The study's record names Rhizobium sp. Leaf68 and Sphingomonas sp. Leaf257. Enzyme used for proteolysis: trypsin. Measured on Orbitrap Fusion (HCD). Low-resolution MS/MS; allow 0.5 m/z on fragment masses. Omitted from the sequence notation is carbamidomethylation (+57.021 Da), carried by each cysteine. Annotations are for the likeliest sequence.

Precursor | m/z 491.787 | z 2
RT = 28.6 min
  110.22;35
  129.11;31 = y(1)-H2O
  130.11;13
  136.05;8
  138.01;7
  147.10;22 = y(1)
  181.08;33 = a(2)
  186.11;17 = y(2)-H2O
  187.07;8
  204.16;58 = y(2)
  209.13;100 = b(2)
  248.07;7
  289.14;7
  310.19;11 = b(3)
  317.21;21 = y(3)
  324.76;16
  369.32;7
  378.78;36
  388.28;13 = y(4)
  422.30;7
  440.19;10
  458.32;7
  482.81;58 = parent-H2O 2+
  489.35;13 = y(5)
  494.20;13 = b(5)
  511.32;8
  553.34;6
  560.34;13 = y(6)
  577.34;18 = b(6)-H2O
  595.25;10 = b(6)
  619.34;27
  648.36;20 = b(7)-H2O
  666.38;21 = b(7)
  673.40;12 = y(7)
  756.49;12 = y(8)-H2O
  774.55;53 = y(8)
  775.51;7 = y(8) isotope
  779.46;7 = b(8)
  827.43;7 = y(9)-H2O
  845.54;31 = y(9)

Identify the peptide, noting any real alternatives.
HATLATALGK
Estimated probability: 99%
Also possible: none close

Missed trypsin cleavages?
None were missed.

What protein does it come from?
Ppx/GppA family phosphatase (N4G62_01110, A0ABU5LL21, Sphingomonas sanguinis), residues 473 to 482.